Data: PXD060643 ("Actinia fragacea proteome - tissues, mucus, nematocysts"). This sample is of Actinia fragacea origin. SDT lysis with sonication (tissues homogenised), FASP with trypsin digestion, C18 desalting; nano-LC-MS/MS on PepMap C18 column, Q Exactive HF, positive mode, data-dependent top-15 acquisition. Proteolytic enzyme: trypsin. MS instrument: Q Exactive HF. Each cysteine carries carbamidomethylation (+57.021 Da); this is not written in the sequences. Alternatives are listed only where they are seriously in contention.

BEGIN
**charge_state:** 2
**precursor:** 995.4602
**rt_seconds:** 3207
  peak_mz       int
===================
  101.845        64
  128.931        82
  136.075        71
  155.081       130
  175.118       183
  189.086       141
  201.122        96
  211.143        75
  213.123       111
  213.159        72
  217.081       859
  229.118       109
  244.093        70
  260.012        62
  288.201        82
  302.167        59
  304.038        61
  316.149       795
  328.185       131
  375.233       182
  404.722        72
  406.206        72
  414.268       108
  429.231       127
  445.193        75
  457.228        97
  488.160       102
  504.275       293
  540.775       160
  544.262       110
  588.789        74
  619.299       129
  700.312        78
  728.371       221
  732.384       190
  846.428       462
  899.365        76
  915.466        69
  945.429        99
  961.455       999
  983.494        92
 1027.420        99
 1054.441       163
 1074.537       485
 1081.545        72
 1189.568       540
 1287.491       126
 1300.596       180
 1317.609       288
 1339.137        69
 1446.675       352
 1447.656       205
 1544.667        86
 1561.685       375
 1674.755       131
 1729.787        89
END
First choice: SEVLDEQDIN[+0.9840]NLDESLR - 90%
Calculated mass: 1988.9175 Da | Precursor mass error: -5.8 ppm | Explained intensity: 75% | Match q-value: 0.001 | Precursor neutral mass: 1988.906 Da
Peak assignments: 961.46 [y8+] | 217.08 [b2+] | 316.15 [b3+] | 1189.57 [y10+] | 1074.54 [y9+] | 846.43 [y7+] | 1561.69 [y13+] | 1446.68 [y12+] | 504.28 [y4+] | 1317.61 [y11+] | 732.38 [y6+] | 175.12 [y1+] | 375.23 [y3+] | 1300.60 [y11-NH3+] | 189.09 [a2+] | 1674.76 [y14+] | 328.19 [internal VLD] | 619.30 [y5+] | 429.23 [b4+] | 544.26 [b5+] | 229.12 [internal EV] | 488.16 [internal DEQD] | 457.23 [internal EVLD] | 201.12 [internal SL] | 1544.67 [y13-NH3+] | 288.20 [y2+] | 899.37 [b8-NH3+] | 445.19 [internal LDES] | 213.16 [internal VL] | 244.09 [internal QD]